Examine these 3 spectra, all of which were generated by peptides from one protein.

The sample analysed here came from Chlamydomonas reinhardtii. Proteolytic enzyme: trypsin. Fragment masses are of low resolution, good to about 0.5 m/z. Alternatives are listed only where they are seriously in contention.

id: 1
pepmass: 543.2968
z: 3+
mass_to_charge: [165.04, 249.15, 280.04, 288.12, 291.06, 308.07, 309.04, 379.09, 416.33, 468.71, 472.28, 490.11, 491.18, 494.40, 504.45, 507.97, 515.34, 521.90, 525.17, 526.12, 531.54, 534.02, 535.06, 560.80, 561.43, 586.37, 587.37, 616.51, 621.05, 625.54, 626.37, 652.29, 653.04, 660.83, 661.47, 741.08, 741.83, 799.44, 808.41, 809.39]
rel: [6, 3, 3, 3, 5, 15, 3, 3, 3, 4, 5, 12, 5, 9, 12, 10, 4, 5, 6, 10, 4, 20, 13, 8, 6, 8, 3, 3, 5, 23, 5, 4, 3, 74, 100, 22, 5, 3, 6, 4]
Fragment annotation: 416.33 is y3, 515.34 is y4, 586.37 is y5, 799.44 is y7, 468.71 is y8(2+), 504.45 is y9(2+), 560.80 is y10(2+), 625.54 is y11(2+), 660.83 is y12(2+), 741.08 is y13(2+), 494.40 is y13(3+), 308.07 is b2, 379.09 is b3, 507.97 is b4, 621.05 is b5, 472.28 is b8(2+), 521.90 is b9(2+), 490.11 is b4-H2O, 280.04 is a2, 491.18 is b4-H2O 13C, 587.37 is y5 13C
Proposed peptide: FC[Carbamidomethyl]AEIAHNVAVLKR (99%)

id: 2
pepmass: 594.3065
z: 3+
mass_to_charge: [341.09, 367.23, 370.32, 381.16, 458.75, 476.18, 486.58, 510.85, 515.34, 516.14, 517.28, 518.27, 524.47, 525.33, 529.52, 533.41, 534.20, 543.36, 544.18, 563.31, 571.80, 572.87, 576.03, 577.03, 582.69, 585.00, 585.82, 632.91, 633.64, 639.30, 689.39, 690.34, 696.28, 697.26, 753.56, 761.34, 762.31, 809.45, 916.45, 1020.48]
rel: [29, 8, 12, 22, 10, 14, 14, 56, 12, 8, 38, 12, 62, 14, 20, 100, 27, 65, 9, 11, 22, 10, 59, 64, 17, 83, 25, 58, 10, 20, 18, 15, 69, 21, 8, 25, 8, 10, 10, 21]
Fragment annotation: 476.18 is y5, 639.30 is y6, 696.28 is y7, 1020.48 is y10, 510.85 is y10(2+), 632.91 is y12(2+), 689.39 is y13(2+), 753.56 is y15(2+), 517.28 is b5, 761.34 is b7, 381.16 is b7(2+), 486.58 is b9(2+), 543.36 is b10(2+), 571.80 is b11(2+), 518.27 is b5 13C, 697.26 is y7 13C, 762.31 is b7 13C
Proposed peptide: FKGALPM[Oxidation]PNIGYGSNAK (99%)

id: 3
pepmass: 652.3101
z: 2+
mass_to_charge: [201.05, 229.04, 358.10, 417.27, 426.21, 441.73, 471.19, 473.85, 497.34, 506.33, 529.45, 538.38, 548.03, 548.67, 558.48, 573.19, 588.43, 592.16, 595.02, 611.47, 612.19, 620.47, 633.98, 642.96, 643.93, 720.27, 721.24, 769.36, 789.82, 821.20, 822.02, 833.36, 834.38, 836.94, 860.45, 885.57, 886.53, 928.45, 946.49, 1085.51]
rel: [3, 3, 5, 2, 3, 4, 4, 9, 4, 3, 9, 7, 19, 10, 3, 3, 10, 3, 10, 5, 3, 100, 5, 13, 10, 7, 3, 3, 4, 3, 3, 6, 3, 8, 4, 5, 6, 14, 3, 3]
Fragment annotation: 426.21 is y3, 573.19 is y4, 720.27 is y5, 833.36 is y6, 417.27 is y6(2+), 946.49 is y7, 473.85 is y7(2+), 538.38 is y8(2+), 595.02 is y9(2+), 229.04 is b2, 358.10 is b3, 471.19 is b4, 928.45 is y7-H2O, 529.45 is y8-H2O(2+), 860.45 is b7-H2O, 201.05 is a2, 642.96 is p-H2O(2+), 721.24 is y5 13C, 834.38 is y6 13C
Proposed peptide: DLELLM[Oxidation]M[Oxidation]HNR (99%)

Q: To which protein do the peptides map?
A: Uncharacterized protein (CHLRE_06g289550v5, A8J2G4).

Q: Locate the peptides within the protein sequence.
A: FKGALPMPNIGYGSNAK (47-63), DLELLMMHNR (82-91), FCAEIAHNVAVLKR (93-106).

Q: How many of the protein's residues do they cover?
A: They cover 41 of 133 residues (31%).